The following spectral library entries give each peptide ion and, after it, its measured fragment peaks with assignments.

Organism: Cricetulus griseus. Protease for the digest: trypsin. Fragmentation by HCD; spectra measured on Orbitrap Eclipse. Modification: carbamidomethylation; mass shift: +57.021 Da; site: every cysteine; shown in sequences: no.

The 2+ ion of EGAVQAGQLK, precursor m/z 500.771
110.0709/1000
120.0804/801
129.1018/861 y1-18
130.0857/256 y1-17
131.1180/121
136.0752/140
147.1124/471 y1
175.1186/302
181.1097/206
185.1643/154
187.0705/150 b2
207.1124/174
209.1030/426
242.1495/125
258.1093/174 b3
260.1972/95 y2
272.1714/134
311.1703/236
313.6860/94
339.1677/99 b4-18
387.1987/115
445.2796/107 y4
492.2346/144
516.3115/284 y5
553.8204/104
565.2239/139
574.3165/297
585.8144/156
627.3411/271 y6-17
644.3713/304 y6
673.3881/118
678.3549/247
731.2808/249
743.4494/103 y7
758.4009/166
765.3421/225
789.3823/185
793.3795/569
852.3731/173
864.4181/561
Conf.: 0.99